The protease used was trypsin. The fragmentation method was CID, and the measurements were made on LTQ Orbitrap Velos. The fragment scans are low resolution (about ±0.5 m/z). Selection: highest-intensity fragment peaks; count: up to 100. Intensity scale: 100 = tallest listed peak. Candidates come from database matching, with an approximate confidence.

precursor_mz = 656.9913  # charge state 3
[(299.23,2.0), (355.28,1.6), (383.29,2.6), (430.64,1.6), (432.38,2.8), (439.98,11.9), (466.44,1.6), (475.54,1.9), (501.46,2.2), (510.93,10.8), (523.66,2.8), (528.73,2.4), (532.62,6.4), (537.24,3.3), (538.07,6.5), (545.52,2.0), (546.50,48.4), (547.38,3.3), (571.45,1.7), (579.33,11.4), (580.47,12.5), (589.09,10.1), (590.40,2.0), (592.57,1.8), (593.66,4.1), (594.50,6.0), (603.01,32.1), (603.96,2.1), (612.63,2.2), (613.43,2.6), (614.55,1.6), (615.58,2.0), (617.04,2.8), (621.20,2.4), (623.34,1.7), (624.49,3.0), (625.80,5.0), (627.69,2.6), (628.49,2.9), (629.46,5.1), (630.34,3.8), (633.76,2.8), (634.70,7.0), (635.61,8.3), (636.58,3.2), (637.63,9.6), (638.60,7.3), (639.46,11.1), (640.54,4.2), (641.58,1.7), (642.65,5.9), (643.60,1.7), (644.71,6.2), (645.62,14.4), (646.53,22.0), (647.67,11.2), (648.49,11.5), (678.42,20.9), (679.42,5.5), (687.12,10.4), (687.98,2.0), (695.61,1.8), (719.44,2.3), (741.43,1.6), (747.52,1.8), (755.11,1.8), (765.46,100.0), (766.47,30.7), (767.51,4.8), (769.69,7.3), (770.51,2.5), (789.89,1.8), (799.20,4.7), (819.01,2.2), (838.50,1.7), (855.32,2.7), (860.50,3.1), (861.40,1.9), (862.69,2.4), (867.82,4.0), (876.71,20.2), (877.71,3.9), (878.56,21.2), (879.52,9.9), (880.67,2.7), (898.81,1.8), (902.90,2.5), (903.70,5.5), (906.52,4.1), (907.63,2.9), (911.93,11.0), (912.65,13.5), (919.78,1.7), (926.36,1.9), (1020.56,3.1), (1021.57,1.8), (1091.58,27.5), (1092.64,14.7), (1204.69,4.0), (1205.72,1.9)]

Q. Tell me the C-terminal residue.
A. K, lysine.

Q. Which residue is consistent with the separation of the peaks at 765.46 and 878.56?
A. Taking the difference yields 113.10, in agreement with leucine or isoleucine (L/I), residue mass 113.08.

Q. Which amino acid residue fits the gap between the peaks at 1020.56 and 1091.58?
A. Observed 71.02, residue mass 71.04, matched to alanine (A).

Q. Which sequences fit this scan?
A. DGSIKEFENAISVM(+15.99)DVAK 99%

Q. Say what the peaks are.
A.
* 299.23 = y3-H2O
* 383.29 = y7++
* 432.38 = y4
* 439.98 = y8++
* 501.46 = b5
* 510.93 = b9++
* 546.50 = b10++
* 579.33 = y5
* 603.01 = b11++
* 637.63 = b12-H2O++
* 646.53 = b12++
* 678.42 = y6
* 679.42 = y6 M+1
* 687.12 = b13-H2O++
* 765.46 = y7
* 766.47 = y7 M+1
* 860.50 = y8-H2O
* 861.40 = y8-H2O M+1
* 876.71 = b16++
* 878.56 = y8
* 879.52 = y8 M+1
* 906.52 = b8
* 907.63 = b8 M+1
* 911.93 = b17++
* 1020.56 = b9
* 1021.57 = b9 M+1
* 1091.58 = b10
* 1092.64 = b10 M+1
* 1204.69 = b11
* 1205.72 = b11 M+1

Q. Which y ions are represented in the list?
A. y4, y5, y6, y7 and y8.

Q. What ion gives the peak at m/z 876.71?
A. m/z 876.71, ion b16++, the first 16 residues (DGSIKEFENAISVMDV), charge 2+.

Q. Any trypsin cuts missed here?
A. Cleavage was missed after K5, for a total of 1.

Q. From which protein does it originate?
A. Threonine--tRNA ligase (thrS, Q189B8), residues 8 to 25.